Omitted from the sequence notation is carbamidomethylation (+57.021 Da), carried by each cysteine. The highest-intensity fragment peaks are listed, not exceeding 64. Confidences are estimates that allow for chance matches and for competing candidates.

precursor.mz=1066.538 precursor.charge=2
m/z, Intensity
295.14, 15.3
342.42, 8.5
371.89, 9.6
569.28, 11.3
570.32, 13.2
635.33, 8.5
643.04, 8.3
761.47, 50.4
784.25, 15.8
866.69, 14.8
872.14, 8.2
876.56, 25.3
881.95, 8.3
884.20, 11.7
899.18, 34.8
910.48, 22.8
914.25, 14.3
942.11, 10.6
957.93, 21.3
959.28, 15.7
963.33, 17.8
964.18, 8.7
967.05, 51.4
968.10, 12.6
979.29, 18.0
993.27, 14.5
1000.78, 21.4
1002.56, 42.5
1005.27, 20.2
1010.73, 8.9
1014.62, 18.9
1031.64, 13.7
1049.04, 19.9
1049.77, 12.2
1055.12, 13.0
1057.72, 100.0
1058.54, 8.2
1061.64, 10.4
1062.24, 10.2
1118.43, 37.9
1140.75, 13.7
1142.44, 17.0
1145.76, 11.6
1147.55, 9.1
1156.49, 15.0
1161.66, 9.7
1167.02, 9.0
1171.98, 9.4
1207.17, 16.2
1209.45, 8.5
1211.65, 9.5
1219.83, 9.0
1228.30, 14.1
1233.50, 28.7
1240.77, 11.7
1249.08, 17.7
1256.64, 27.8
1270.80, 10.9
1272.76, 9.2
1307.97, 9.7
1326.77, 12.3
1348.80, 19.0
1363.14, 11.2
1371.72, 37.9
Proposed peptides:
* AKLEQTLDDLEDSLEREK (confidence 0.99)
Molecular formula: C89H150N24O36
Matched intensity: 44%
Bonds covered: 9 of 17
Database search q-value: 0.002
Source protein: Myosin-4 (unc-54, P02566)
Protein positions: 1034-1051
Order not fixed by the main ion series: A1-K2, E4-Q5, T6-L7, S13-K18
Annotated peaks: 761.47: y6+, 876.56: y7+, 1005.27: y8+, 1118.43: y9+, 1233.50: y10+, 1348.80: y11+, 910.48: y15++, 967.05: y16++, 570.32: b5+, 899.18: b8+, 1014.62: b9+, 1256.64: b11+, 1371.72: b12+, 295.14: b3-H2O+, 1057.72: precursor-H2O++

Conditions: Material from Caenorhabditis elegans was analysed. Sample conditions: strain: N2; genotype: wild type; material: whole worms; time: young adult; extract: amyloid enrichment (water-recovered, NaCl-precipitated insoluble fraction). Protease: trypsin. Instrument and fragmentation method: Orbitrap Fusion Lumos, HCD. Expect fragment mass errors of up to 0.5 m/z.